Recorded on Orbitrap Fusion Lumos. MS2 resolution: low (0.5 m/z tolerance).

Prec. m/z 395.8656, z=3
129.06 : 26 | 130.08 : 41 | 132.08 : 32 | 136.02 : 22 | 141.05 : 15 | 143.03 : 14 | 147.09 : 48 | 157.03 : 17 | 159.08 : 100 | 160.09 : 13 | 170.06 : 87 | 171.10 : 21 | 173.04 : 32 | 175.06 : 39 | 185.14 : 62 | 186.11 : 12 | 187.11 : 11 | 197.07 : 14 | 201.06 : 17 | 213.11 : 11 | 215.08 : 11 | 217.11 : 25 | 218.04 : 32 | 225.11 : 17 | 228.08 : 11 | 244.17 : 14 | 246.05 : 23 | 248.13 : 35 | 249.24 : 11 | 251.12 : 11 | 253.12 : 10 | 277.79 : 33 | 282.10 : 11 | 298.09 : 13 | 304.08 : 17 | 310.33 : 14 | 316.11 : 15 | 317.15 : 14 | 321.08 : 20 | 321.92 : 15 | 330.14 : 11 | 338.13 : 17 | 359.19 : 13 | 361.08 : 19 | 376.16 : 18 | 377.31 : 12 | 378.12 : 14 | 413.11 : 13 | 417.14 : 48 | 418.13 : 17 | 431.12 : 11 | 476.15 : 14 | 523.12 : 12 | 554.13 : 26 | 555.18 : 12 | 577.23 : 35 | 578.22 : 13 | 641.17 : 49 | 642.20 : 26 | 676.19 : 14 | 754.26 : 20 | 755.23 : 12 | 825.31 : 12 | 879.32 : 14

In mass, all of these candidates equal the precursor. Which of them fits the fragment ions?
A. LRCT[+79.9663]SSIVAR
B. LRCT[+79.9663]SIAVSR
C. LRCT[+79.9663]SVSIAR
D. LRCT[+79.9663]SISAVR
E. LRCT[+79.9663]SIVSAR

It's B: LRCT[+79.9663]SIAVSR.

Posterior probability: 85%
Other candidates: LRCTS[+79.9663]IAVSR (prob. 10%)
Ion assignments under the best match: 157.03 y(1)-H2O, 175.06 y(1), 253.12 b(2)-NH3, 277.79 b(4)^2, 321.08 b(5)^2, 361.08 y(3), 378.12 b(6)^2, 413.11 b(7)^2, 554.13 b(4), 555.18 b(4) M+1, 641.17 b(5), 642.20 b(5) M+1, 754.26 b(6), 755.23 b(6) M+1, 825.31 b(7)